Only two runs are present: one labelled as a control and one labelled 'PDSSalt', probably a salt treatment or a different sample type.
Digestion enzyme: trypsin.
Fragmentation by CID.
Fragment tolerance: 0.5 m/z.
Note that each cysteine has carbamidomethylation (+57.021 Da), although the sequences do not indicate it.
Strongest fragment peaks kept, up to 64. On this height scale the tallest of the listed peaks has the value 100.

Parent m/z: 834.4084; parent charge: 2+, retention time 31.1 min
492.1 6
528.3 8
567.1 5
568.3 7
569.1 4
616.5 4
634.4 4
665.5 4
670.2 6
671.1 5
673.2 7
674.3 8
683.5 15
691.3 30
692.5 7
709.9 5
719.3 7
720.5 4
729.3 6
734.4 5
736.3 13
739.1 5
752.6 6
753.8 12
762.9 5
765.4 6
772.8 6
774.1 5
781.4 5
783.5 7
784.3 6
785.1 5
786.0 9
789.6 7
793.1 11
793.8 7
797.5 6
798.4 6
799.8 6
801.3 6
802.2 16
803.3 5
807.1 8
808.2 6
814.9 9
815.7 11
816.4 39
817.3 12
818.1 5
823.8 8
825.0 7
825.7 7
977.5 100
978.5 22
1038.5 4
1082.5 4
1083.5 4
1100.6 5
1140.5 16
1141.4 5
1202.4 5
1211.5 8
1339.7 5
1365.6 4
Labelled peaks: b5 = 528.3, y5 = 665.5, b6-H2O = 673.2, b6-NH3 = 674.3, b6 = 691.3, y9 = 977.5, y9 13C = 978.5, y10 = 1140.5, y10 13C = 1141.4, y11 = 1211.5, y12 = 1339.7
Interpretation: VTQQAYPGTGQAQYR [99%]
Modified residues: none
Calculated mass: 1666.8063 Da
Explained intensity: 35%
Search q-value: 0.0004
Stretches of unproven order: V1-Q3, P7-G10, Q11-R15